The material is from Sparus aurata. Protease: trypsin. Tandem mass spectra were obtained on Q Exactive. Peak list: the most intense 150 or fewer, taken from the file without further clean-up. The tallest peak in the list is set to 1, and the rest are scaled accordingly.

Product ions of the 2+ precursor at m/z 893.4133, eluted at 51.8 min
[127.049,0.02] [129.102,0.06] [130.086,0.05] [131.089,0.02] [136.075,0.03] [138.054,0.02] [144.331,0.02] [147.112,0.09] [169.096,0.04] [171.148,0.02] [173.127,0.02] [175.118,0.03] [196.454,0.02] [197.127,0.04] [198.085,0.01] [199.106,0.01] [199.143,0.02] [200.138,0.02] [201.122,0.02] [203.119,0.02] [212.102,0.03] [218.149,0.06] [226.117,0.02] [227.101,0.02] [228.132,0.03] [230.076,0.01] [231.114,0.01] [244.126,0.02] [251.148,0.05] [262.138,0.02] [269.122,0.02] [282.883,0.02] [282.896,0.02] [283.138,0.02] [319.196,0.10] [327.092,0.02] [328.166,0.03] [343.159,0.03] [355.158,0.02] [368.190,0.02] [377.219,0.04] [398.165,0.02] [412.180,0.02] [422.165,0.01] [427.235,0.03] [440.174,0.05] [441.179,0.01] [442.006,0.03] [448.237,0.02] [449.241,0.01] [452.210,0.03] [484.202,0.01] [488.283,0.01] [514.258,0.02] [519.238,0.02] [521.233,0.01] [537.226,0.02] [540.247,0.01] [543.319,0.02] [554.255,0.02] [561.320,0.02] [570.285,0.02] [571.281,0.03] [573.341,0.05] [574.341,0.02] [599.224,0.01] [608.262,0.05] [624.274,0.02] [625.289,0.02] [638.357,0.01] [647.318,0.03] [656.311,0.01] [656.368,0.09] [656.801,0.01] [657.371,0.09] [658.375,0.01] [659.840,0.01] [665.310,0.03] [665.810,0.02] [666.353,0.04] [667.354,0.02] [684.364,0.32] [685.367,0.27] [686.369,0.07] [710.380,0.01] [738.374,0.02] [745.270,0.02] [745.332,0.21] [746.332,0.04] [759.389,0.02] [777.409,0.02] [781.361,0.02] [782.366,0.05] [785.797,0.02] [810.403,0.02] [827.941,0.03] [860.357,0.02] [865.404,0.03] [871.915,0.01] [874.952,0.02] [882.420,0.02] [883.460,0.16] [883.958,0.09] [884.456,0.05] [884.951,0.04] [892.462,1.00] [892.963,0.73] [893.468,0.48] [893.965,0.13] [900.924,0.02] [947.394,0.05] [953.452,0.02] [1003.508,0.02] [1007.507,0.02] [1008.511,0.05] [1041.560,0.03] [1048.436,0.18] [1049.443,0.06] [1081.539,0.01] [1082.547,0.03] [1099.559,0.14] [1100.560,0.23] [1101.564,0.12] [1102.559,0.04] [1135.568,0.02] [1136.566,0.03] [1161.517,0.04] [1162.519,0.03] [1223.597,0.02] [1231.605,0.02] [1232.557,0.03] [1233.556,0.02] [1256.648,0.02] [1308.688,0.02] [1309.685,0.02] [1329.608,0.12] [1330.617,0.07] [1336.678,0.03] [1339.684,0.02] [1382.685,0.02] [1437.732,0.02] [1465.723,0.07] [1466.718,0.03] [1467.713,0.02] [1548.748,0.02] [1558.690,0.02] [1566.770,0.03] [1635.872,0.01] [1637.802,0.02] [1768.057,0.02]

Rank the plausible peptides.
GGIDNPAITSDPEQEDK
Confidence: very high
Other candidates: -

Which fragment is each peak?
mz,ion
147.112,y1
262.138,y2
519.238,y4
745.332,y6
860.357,y7
947.394,y8
1048.436,y9
1161.517,y10
1232.557,y11
1329.608,y12
665.310,y12^2
1558.690,y14
228.132,b3
343.159,b4
554.255,b6
625.289,b7
738.374,b8
129.102,y1-18
130.086,y1-17
244.126,y2-18
656.801,y12-17^2
440.174,b5-17
537.226,b6-17
608.262,b7-17
200.138,a3
710.380,a8
283.138,int(NPA)
355.158,int(PEQ)
398.165,int(DNPA)
484.202,int(PEQE)
599.224,int(PEQED)
441.179,b5-17 isotope
665.810,y12^2 isotope
746.332,y6 isotope
1049.443,y9 isotope
1162.519,y10 isotope
1233.556,y11 isotope
1330.617,y12 isotope
Likely interfering peptide: EREVGIPPEQSLETAK (2+, m/z 891.97): y2 218.149, y3 319.196, y4 448.237, b4 514.258, y5 561.320, b5 571.281, b6 684.364, b9 1007.507, y10 1099.559, b10 1135.568